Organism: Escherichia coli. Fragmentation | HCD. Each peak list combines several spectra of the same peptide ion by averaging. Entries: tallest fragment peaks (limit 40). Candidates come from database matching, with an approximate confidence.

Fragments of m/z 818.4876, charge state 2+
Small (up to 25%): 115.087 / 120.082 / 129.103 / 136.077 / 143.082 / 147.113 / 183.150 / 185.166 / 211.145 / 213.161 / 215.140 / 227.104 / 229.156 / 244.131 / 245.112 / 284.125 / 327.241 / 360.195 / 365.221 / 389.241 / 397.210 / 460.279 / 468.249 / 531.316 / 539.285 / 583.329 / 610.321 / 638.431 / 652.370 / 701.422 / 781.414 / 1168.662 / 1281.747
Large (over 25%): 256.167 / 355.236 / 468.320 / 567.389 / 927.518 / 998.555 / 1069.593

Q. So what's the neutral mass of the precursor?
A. Multiplying (m/z − 1.00728) by 2 gives a neutral mass of 1634.961 Da.

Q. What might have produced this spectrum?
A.
1) [Carbamyl]-VLVLVAAPEGIAALEK (secure)

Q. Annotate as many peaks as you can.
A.
115.09  a1
129.10  y1-H2O
143.08  b1
147.11  y1
185.17  int LV-CO
213.16  int LV
227.10  int PE
256.17  b2
284.13  int PEG
327.24  a3
355.24  b3
389.24  y3
397.21  int PEGI
460.28  y4
468.25  int PEGIA
468.32  b4
531.32  y5
539.29  int PEGIAA
567.39  b5
638.43  b6
701.42  y7
927.52  y9
998.56  y10
1069.59  y11
1168.66  y12
1281.75  y13

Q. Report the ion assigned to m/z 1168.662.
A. m/z: 1168.662 | Ion: y12 | Description: the last 12 residues (VAAPEGIAALEK), charge 1+

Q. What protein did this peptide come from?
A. Uracil phosphoribosyltransferase (upp, P0A8F0), residues 156 to 171.

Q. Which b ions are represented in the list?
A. b1, b2, b3, b4, b5 and b6.